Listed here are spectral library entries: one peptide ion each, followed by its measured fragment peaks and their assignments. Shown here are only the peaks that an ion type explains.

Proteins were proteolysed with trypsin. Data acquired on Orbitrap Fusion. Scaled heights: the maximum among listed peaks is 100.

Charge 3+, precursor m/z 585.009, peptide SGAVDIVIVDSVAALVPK
147.112 14 y1
185.165 12 internal IV-CO
213.159 16 internal IV
215.103 9 internal VD
216.098 11 b3
244.165 100 y2
315.166 19 b4
328.187 19 internal VDI
343.233 17 y3
412.181 14 b5-H2O
525.266 18 b6-H2O
527.352 15 y5
543.276 53 b6
598.392 69 y6
642.344 66 b7
697.459 13 y7
755.427 42 b8
784.495 22 y8
899.518 48 y9
998.577 27 y10
Match confidence: high, 99%